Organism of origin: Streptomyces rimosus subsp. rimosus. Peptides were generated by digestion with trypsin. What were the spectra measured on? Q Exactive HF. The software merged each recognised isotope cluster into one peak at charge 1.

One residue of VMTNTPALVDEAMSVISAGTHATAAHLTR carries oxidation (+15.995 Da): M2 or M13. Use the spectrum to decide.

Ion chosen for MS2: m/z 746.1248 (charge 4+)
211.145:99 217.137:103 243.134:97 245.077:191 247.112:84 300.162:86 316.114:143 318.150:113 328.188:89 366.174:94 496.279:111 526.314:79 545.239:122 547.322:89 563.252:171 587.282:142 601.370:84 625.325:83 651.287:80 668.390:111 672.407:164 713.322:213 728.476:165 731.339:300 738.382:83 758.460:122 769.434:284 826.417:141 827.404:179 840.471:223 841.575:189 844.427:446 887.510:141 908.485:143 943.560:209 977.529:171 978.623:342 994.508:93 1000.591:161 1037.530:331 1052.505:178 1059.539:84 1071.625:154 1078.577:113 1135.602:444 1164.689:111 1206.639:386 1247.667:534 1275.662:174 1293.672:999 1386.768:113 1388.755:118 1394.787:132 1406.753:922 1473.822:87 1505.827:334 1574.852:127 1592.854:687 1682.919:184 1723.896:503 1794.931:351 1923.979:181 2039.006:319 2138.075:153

The answer is M2, corresponding to VM[+15.9949]TNTPALVDEAMSVISAGTHATAAHLTR. Evidence: b(8) at 844.427, y(17) at 1723.896 and y(18) at 1794.931. Fits M2. Does not fit M13.

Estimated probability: 0.99
Annotated peaks: 245.08 = int. DE | 247.11 = b(2) | 316.11 = int. DEA | 318.15 = int. MSV | 328.19 = int. LVD | 496.28 = int. PALVD | 526.31 = y(4) | 545.24 = b(5)-18 | 563.25 = b(5) | 625.33 = int. PALVDE | 668.39 = y(6) | 731.34 = b(7) | 769.43 = y(7) | 826.42 = b(8)-18 | 827.40 = b(8)-17 | 840.47 = y(8) | 844.43 = b(8) | 977.53 = y(9) | 994.51 = p^3 | 1078.58 = y(10) | 1135.60 = y(11) | 1206.64 = y(12) | 1275.66 = y(13)-18 | 1293.67 = y(13) | 1388.76 = y(14)-18 | 1406.75 = y(14) | 1505.83 = y(15) | 1574.85 = y(16)-18 | 1592.85 = y(16) | 1723.90 = y(17) | 1794.93 = y(18) | 1923.98 = y(19) | 2039.01 = y(20) | 2138.08 = y(21)